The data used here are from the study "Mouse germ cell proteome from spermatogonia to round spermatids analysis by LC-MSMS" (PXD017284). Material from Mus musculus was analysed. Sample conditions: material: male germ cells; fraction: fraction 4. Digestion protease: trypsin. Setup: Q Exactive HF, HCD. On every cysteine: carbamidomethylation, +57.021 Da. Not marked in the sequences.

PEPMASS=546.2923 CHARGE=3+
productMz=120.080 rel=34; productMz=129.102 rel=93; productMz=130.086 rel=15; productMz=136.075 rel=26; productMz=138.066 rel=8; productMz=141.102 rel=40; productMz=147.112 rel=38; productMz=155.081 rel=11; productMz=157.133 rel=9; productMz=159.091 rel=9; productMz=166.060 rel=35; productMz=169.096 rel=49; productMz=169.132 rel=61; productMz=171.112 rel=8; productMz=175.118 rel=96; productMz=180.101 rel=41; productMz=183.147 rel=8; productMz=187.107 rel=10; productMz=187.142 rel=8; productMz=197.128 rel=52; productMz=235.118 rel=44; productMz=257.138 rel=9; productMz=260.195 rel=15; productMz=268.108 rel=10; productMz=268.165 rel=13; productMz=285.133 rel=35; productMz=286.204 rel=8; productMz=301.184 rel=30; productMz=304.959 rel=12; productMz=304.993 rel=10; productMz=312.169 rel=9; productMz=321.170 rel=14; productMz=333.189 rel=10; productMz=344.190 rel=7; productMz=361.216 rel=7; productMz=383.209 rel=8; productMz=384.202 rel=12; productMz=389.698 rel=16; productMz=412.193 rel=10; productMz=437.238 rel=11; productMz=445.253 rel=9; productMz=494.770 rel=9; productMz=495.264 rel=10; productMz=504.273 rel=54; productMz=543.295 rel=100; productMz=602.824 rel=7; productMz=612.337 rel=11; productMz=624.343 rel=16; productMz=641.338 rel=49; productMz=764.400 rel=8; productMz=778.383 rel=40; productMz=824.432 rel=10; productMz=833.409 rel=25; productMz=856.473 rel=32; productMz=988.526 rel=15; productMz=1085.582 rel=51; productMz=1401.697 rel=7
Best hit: APVFHPPIHHSLER
Estimated confidence: 0.99
Mods: none; Formula: C76H113N23O18; Theoretical neutral mass: 1635.8634 Da; Precursor mass error: -5.1 ppm; Intensity explained: 59%; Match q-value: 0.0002; Protein's organism: Mus musculus; Stretches of unproven order: A1-P2, F4-H5, P7-I8, S11-E13
Fragment assignments:
Imm-F	120.08
a2	141.10
b2	169.10
internal PV-CO	169.13
y1	175.12
internal PV	197.13
internal HP	235.12
internal FH-CO	257.14
b3	268.17
internal FH	285.13
y5-H2O++	312.17
y5++	321.17
internal VFH	384.20
y6++	389.70
y7-H2O++	437.24
internal HPPI	445.25
y8++	494.77
y4	504.27
y9++	543.30
y10-H2O++	602.82
y5	641.34
y6	778.38
y8	988.53
y9	1085.58